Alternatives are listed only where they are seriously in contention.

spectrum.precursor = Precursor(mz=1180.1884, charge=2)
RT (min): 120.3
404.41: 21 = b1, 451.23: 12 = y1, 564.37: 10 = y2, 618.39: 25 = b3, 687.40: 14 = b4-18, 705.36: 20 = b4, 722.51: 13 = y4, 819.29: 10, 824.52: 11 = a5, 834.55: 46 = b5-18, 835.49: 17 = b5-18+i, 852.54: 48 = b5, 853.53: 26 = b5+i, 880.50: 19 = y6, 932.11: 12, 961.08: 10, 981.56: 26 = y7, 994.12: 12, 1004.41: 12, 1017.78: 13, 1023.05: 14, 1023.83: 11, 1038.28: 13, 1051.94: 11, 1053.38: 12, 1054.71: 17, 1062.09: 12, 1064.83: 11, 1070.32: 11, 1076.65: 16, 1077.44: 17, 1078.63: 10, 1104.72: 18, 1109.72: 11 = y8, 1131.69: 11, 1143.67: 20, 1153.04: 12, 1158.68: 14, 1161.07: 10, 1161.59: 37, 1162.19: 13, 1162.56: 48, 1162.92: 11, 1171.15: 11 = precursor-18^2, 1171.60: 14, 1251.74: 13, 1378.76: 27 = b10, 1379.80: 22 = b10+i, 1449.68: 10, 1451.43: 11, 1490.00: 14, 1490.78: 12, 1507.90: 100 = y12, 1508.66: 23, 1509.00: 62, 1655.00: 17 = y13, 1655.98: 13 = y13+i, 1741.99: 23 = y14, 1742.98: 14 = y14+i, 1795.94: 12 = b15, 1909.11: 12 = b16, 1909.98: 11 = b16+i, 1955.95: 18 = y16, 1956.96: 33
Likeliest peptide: [iTRAQ8plex]-VTLSFPSTLQTGTGTLK[iTRAQ8plex] - firm
Theoretical neutral mass: 2358.3620 Da
Mass error: +0.1 ppm
Precursor neutral mass: 2358.362 Da
Residues whose order the peaks leave open: T2-L3, P6-L9, G12-T13, G14-T15

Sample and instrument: The sample was obtained from Homo sapiens. Affinity capture interactome study identifying human brain proteins that bind somatostatin. Biotinylated SST28, SST14 and a truncated control peptide (SST14Δ7–10) were used as baits on streptavidin beads with frontal lobe extracts from three non-dementia brains; eluates were iTRAQ 8-plex labelled and pooled for relative quantitation. Sample conditions: material: brain frontal lobe extract; clinical group: non-dementia postmortem; extract: streptavidin affinity capture eluate with biotinylated somatostatin peptide baits; mixed baits: SST28, SST14, SST14Δ7–10 control. Cleaved with trypsin. MS/MS on Orbitrap Fusion ETD, fragmentation by CID. Fragment masses are of low resolution, good to about 0.5 m/z.